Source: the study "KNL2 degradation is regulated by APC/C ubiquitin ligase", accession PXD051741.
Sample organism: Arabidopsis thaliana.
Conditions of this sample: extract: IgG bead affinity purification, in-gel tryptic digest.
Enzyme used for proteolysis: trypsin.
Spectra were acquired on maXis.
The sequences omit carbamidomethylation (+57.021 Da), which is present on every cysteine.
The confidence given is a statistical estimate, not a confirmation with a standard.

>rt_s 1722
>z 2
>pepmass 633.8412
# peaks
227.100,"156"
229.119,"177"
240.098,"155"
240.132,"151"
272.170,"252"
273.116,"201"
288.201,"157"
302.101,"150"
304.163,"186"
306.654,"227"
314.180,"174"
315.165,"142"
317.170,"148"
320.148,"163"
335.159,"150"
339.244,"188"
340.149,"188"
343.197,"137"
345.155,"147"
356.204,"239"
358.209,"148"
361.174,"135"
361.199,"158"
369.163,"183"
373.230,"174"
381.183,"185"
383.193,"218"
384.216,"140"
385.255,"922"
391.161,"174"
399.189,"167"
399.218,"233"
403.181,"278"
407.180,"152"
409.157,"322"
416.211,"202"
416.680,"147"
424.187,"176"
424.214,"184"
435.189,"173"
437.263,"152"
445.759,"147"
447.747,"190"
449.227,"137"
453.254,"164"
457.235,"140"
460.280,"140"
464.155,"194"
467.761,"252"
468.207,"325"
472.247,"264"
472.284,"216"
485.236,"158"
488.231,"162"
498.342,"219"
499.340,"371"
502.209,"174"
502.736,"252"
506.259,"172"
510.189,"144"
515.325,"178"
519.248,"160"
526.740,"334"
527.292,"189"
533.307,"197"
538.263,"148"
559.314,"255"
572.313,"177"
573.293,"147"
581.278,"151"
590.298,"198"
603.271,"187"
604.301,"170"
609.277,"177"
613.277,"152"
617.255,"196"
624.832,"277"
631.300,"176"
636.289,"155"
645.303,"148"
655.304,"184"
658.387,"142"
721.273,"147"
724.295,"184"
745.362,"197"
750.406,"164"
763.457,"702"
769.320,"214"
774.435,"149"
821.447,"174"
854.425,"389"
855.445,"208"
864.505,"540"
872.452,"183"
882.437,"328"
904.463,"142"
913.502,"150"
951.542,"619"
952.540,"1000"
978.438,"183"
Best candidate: SDLSTQHILPR
Match confidence: 98%
Other contenders: none
Molecular formula: C54H91N17O18
Precursor error: -3.9 ppm
Matched intensity: 20%
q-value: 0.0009
Measured neutral mass: 1265.668 Da
Assigned peaks:
mz,ion
272.170,y2
385.255,y3
403.181,b4
467.761,y8-NH3++
498.342,y4
624.832,precursor-H2O++
763.457,y6
864.505,y7
882.437,b8
951.542,y8